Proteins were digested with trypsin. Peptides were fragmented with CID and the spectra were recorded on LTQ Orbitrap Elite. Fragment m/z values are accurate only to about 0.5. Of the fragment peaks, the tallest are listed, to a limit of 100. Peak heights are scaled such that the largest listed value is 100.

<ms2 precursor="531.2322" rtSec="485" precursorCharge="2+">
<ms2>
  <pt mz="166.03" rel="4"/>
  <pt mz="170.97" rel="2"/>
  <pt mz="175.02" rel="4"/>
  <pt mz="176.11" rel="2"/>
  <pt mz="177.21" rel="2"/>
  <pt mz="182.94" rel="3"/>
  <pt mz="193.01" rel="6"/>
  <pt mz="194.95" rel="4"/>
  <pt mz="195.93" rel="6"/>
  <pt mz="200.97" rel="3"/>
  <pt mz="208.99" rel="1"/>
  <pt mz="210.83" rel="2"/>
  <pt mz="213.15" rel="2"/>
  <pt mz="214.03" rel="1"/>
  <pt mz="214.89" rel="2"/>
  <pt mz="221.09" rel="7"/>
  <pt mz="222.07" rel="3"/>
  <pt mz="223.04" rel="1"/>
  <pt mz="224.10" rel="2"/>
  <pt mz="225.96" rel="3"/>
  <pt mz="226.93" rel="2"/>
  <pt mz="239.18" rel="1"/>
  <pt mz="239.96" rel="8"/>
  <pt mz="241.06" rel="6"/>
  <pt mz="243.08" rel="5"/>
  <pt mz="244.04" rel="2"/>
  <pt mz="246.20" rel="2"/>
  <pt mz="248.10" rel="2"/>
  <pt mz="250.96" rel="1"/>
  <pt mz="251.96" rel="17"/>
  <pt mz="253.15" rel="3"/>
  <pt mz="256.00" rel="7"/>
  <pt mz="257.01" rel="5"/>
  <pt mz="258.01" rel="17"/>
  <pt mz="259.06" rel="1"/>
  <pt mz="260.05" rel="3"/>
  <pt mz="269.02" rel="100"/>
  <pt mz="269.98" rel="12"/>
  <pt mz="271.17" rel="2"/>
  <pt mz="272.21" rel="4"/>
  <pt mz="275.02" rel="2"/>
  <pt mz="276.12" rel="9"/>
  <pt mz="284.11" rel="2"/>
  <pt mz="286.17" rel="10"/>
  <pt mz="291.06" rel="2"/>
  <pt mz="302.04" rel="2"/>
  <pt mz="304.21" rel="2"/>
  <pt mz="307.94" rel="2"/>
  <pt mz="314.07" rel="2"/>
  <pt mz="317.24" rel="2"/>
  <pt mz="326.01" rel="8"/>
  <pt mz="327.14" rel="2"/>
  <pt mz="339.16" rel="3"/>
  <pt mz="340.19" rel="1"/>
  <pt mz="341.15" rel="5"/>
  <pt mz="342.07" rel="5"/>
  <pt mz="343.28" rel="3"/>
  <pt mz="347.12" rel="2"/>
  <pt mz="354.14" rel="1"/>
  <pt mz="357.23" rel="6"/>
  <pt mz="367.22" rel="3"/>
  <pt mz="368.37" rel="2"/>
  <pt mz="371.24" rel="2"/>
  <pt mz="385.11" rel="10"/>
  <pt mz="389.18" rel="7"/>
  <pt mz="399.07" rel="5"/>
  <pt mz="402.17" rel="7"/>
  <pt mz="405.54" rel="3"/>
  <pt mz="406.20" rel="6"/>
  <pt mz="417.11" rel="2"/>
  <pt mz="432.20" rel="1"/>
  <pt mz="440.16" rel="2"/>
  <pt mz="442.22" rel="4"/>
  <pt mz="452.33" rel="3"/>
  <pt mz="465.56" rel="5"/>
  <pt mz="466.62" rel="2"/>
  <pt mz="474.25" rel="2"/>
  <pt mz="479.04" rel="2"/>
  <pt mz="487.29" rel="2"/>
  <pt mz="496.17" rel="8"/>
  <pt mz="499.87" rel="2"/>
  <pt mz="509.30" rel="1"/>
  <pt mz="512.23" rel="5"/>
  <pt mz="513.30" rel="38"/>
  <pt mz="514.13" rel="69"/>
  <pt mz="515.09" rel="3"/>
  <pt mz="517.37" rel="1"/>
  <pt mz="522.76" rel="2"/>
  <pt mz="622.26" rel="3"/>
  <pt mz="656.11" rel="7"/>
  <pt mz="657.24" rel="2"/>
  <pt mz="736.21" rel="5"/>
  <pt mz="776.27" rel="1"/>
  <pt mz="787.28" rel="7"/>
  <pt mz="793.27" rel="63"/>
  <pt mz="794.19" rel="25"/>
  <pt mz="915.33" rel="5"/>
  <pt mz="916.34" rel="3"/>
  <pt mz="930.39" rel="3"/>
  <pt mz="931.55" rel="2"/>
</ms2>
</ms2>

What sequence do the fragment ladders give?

Taking the precursor at m/z 531.2322 with its charge of 2+, we get a neutral mass of 1060.450 Da.

y ladder from the C-terminus, baseline water + proton = 19.018:
y ion 406.20: +387.18 = a gap, not read here
y ion 622.26: +216.06 = possibly D + T, or E + S (order not shown)
y ion 736.21: +113.95 = N
y ion 793.27: +57.06 = G
y ion 930.39: +137.12 = H
MH+ exceeds the last y ion by 131.07, corresponding to M

Beginning at a proton (1.007), read the b ions from the N-terminus:
b2 269.02: +268.01 = possibly H + M (order not shown)
b3 326.01: +56.99 = G
b ion 656.11: +330.10 = a gap, not read here
b ion 787.28: +131.17 = M
b ion 915.33: +128.05 = K/Q
Subtract the last b ion from the whole peptide (MH+, less water): 128.12 = K/Q

The steps fix MHGN[216.06 Da]M(K/Q)(K/Q), where a mass stands for residues that they leave open.

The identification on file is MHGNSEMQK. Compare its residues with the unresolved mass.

216.06 Da is SE, whose residues add up to 216.075.
Total: 1060.443 Da calculated, 1060.450 Da from the precursor.

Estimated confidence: 0.99
Fragment assignments: 251.96 b2-NH3, 258.01 y2-NH3, 269.02 b2, 326.01 b3, 385.11 b7-H2O^2+, 406.20 y3, 622.26 y5, 656.11 b6, 657.24 b6 13C, 736.21 y6, 787.28 b7, 793.27 y7, 794.19 y7 13C, 915.33 b8, 916.34 b8 13C, 930.39 y8